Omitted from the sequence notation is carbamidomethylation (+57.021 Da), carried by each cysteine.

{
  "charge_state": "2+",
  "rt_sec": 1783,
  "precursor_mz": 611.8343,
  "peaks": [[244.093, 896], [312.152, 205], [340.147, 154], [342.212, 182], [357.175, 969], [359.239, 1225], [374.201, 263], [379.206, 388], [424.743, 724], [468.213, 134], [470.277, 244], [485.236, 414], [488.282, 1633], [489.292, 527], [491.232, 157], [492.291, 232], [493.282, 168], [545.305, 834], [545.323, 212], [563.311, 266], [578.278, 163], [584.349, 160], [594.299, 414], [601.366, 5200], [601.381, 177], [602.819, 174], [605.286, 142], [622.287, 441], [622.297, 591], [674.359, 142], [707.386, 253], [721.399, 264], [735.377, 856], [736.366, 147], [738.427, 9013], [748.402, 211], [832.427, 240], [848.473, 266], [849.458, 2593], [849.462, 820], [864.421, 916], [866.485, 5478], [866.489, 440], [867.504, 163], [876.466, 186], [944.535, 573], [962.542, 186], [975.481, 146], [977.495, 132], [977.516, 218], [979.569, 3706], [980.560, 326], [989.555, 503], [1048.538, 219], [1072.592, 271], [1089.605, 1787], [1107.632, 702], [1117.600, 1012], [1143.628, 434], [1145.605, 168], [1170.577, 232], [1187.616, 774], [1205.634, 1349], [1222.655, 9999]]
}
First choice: DQLQHLEIAR 0.99
Theoretical neutral mass: 1221.6466 Da | Mass error: +6.1 ppm | Intensity explained: 81% | Protein match: Tryptophan--tRNA ligase (trpS, A0A3M7TCQ5) | Residues: 148-157 | Organism: Chryseobacterium nematophagum | Observed mass: 1221.654 Da | Residues the ladder does not order: none
Marked peaks: y3 at 359.239 | y4 at 488.282 | y5 at 601.366 | y6 at 738.427 | y7 at 866.485 | y8 at 979.569 | y9 at 1107.632 | b2 at 244.093 | b3 at 357.175 | b4 at 485.236 | b5 at 622.297 | b6 at 735.377 | b7 at 864.421 | b8 at 977.495 | b9 at 1048.538 | y3-NH3 at 342.212 | y4-H2O at 470.277 | y6-NH3 at 721.399 | y7-H2O at 848.473 | y7-NH3 at 849.458 | y7-H2O++ at 424.743 | y8-NH3 at 962.542 | y9-H2O at 1089.605 | b3-NH3 at 340.147 | b4-NH3 at 468.213 | a5 at 594.299 | a6 at 707.386 | parent-H2O++ at 602.819 | parent at 1222.655 | int(LQH) at 379.206 | int(LQHL) at 492.291

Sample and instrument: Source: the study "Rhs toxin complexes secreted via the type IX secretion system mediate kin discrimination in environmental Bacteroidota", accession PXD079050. This sample is of Chryseobacterium nematophagum origin. Sample conditions: material: culture supernatant (secreted proteins); time: overnight culture; extract: TCA precipitation. Protein cleavage by trypsin. Which instrument? timsTOF HT.